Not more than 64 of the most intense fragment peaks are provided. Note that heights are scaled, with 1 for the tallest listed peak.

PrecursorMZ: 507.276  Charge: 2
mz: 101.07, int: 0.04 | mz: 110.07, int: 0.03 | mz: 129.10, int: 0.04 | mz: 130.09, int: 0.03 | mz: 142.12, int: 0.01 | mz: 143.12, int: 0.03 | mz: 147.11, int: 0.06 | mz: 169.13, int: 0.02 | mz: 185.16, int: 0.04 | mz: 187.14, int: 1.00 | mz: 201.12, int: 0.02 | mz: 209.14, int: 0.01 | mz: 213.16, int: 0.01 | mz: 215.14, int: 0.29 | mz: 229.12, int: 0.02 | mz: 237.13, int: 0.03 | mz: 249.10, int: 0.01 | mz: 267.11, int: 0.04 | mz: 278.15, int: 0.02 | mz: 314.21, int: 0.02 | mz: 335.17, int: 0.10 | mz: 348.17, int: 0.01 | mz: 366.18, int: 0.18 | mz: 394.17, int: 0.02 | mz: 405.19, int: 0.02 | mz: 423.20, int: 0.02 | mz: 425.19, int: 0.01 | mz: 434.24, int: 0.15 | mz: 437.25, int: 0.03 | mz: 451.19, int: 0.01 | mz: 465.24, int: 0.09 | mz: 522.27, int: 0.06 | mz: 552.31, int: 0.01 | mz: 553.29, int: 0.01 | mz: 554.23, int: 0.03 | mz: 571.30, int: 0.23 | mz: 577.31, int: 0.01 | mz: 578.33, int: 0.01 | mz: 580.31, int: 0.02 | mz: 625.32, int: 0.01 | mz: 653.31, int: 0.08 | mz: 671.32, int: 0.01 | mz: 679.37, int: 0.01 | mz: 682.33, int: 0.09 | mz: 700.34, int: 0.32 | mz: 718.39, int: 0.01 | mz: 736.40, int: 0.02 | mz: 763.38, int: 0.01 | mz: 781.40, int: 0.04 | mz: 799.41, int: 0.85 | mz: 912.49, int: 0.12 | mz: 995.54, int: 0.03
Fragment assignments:
147.11  y1
278.15  y2
335.17  y3
434.24  y4
571.30  y5
700.34  y6
799.41  y7
912.49  y8
215.14  b2
314.21  b3
580.31  b5
679.37  b6
736.40  b7
129.10  y1-H2O
130.09  y1-NH3
682.33  y6-H2O
781.40  y7-H2O
718.39  b7-H2O
187.14  a2
552.31  a5
185.16  internal LV-CO
201.12  internal VE-CO
209.14  internal HV-CO
213.16  internal LV
229.12  internal VE
237.13  internal HV
249.10  internal EH-H2O
267.11  internal EH
348.17  internal VEH-H2O
366.18  internal VEH
423.20  internal EHVG
425.19  internal HVGM
465.24  internal VEHV
110.07  immonium H
Suggested sequence: TLVEHVGMK - 0.99
Modifications: none
Elemental formula: C44H76N12O13S
Matched intensity: 90%
Cleavages seen: 8 of 8
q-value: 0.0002
Observed mass: 1012.537 Da
Stretches of unproven order: none

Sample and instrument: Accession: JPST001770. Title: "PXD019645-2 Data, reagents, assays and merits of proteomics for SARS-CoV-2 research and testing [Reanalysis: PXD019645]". Protease for the digest: trypsin. Analysis was carried out on Orbitrap Fusion Lumos.